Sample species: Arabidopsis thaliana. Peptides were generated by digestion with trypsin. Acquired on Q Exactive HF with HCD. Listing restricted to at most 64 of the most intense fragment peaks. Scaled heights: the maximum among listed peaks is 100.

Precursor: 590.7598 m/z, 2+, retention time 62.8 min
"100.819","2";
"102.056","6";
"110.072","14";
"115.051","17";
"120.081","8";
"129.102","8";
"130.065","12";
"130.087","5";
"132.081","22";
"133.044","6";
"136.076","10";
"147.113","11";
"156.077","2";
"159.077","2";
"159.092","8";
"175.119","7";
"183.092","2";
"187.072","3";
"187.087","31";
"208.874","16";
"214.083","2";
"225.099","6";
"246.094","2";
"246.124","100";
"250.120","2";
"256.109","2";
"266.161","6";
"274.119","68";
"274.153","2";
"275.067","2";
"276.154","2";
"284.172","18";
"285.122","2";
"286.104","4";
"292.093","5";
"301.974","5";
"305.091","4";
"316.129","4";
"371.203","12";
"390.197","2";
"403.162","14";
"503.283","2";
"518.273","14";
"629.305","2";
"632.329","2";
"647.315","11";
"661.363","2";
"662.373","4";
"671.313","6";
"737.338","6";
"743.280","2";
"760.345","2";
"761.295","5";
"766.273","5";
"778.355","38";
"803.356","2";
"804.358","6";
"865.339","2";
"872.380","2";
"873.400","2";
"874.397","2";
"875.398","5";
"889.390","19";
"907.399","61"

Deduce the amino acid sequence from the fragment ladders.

The precursor ion at m/z 590.7598 carries charge 2+, so its neutral mass is 1179.505 Da.

With water plus a proton (19.018) as the starting point, the y ladder from the C-terminus reads:
y1 147.113: +128.095 = K
y2 284.172: +137.059 = H
y3 371.203: +87.031 = S
y4 518.273: +147.070 = F
y5 647.315: +129.042 = E
y6 778.355: +131.040 = M
y7 907.399: +129.044 = E
Beyond the last y ion, up to the whole peptide (MH+): 273.11 = perhaps C(+57.02) + L/I, or S + W (order unknown)

b series | from N-terminus | start H+ (1.007):
b2 274.119: +273.112 = perhaps C(+57.02) + L/I, or S + W (order unknown)
b3 403.162: +129.043 = E

Sequence with mass gaps: [gap 273.112]EMEFSHK.

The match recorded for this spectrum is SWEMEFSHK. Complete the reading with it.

SW weighs 273.111, for the gap of 273.112.
The peptide's calculated mass is 1179.502 Da.

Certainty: 0.99
Peaks accounted for: 102.056 [E immonium]; 110.072 [H immonium]; 120.081 [F immonium]; 129.102 [y1-H2O]; 130.087 [y1-NH3]; 147.113 [y1]; 159.092 [W immonium]; 225.099 [int SH]; 246.124 [a2]; 256.109 [b2-H2O]; 266.161 [y2-H2O]; 274.119 [b2]; 284.172 [y2]; 316.129 [int WE]; 371.203 [y3]; 403.162 [b3]; 518.273 [y4]; 629.305 [y5-H2O]; 647.315 [y5]; 760.345 [y6-H2O]; 778.355 [y6]; 889.390 [y7-H2O]; 907.399 [y7]